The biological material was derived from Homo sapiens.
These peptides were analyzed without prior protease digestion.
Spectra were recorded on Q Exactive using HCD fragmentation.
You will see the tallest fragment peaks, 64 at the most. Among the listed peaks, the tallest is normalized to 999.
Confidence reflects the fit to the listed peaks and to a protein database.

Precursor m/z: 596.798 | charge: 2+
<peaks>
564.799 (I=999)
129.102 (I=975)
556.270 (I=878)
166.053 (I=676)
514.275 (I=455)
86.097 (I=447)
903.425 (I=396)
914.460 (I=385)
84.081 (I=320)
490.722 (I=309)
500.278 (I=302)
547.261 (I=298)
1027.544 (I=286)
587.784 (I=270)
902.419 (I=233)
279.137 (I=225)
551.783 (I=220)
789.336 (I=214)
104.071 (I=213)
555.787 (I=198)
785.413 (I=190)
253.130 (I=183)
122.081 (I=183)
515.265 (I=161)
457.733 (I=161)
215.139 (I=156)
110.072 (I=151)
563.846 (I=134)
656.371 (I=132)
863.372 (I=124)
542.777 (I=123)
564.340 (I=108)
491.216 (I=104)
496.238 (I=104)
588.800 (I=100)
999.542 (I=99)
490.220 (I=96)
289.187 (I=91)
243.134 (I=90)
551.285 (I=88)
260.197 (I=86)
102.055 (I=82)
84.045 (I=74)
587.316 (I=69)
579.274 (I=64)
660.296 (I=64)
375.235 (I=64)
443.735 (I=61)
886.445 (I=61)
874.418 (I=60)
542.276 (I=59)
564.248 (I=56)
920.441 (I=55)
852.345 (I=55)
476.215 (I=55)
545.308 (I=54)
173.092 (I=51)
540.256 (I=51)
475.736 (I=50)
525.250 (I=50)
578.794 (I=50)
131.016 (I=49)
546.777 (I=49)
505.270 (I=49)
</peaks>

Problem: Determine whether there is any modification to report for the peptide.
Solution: Yes. On the peptide: oxidation on M9.

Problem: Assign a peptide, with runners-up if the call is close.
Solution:
#1 IEREKEELM[Oxidation] | confident

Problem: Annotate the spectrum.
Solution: {"p-CH4SO++": 564.80, "y1": 166.05, "b8++": 514.28, "immonium L/I": 86.10, "b7": 914.46, "immonium K-NH3": 84.08, "b8": 1027.54, "y2": 279.14, "b6": 785.41, "b7++": 457.73, "a2": 215.14, "b5": 656.37, "a8": 999.54, "b2": 243.13, "immonium E": 102.06, "immonium E-H2O": 84.05, "y7-CH4SO++": 443.74, "y8++": 540.26, "y7++": 475.74, "b8-H2O++": 505.27}

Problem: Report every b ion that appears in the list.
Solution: b2, b5, b6, b7 and b8.